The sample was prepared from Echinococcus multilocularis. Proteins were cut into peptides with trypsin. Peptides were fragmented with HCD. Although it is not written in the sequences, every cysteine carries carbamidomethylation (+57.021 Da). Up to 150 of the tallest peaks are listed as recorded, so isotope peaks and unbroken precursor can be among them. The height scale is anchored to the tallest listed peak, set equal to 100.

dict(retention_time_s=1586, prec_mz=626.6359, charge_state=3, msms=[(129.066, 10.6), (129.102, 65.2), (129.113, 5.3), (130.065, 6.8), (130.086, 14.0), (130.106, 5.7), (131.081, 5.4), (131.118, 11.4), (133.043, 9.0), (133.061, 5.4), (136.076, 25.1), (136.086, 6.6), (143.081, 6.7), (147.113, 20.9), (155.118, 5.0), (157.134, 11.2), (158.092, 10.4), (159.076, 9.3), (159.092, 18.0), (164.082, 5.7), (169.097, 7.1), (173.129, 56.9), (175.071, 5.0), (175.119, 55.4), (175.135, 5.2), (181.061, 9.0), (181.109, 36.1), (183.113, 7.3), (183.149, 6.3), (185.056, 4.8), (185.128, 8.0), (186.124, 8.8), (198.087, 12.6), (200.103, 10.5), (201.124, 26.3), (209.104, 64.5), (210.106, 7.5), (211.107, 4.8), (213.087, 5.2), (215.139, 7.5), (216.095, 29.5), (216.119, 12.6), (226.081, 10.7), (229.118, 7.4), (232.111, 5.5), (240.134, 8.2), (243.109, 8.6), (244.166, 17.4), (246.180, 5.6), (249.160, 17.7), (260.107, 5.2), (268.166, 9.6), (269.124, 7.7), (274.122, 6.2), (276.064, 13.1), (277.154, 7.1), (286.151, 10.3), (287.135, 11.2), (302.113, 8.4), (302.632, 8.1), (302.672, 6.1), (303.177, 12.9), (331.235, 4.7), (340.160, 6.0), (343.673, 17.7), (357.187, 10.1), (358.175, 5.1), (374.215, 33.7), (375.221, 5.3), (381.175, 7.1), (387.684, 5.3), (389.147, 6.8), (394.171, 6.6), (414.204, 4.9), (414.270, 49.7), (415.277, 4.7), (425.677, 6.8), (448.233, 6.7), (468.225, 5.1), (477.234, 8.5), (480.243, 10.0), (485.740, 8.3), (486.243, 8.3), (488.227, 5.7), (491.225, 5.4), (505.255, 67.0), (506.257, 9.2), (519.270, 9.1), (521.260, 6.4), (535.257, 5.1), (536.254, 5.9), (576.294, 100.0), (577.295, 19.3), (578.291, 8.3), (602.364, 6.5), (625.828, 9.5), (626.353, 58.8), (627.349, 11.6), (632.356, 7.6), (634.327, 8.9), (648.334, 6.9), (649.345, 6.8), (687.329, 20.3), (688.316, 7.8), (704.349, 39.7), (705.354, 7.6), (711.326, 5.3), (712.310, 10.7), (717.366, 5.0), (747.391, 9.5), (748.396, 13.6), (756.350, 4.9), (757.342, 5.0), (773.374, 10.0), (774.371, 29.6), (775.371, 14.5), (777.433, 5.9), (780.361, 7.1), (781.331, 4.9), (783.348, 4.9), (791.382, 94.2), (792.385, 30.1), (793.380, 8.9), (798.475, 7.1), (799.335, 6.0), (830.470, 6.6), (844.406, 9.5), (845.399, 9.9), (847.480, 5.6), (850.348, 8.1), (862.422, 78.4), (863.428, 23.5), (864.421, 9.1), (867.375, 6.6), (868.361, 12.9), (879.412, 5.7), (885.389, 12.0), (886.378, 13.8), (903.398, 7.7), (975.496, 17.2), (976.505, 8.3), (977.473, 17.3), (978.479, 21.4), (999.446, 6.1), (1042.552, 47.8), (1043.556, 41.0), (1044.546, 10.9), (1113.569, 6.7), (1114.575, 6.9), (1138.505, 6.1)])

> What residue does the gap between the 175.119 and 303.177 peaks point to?
Difference 128.058, in line with glutamine (Q) (residue mass 128.059).

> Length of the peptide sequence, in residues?
The peptide is 17 residues long.

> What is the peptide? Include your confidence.
QNGKWDSSLASQAMAQR
Probability: 0.99
Alternatives: -

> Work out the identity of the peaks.
576.294 y5; 791.382 y7; 862.422 y8; 505.255 y4; 173.129 internal SL-28; 175.119 y1; 704.349 y6; 374.215 y3; 792.385 y7 iso1; 201.124 internal SL; 863.428 y8 iso1; 687.329 b13^2+; 577.295 y5 iso1; 159.092 imm(W); 975.496 y9; 886.378 b8-17; 303.177 y2; 885.389 b8-18; 157.134 internal LA-28; 287.135 internal ASQ; 712.310 b6-17; 226.081 b2-17; 200.103 internal QA; 158.092 y1-17; 286.151 y2-17; 357.187 y3-17; 773.374 y7-18; 845.399 y8-17; 844.406 y8-18; 159.076 internal AS; 506.257 y4 iso1; 186.124 internal GK; 243.109 b2; 302.113 internal WD; 486.243 internal NGKW; 976.505 y9 iso1; 185.128 internal LA; 903.398 b8; 269.124 internal ASQ-18; 705.354 y6 iso1; 183.113 internal SL-18; 389.147 internal WDS; 274.122 internal AMA; 999.446 b9-17; 799.335 b7-17; 488.227 y4-17; 131.081 internal AS-28; 387.684 y7-17^2+; 711.326 b6-18; 375.221 y3 iso1; 129.113 imm(R); 535.257 b10-18^2+; 175.071 internal SS

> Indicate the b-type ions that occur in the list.
b2, b8 and b13.

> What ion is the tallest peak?
m/z 576.294: y5, the last 5 residues (AMAQR), charge 1+.

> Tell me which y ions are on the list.
y1, y2, y3, y4, y5, y6, y7, y8 and y9.

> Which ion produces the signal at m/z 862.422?
m/z 862.422 represents y8, namely the last 8 residues (ASQAMAQR), charge 1+.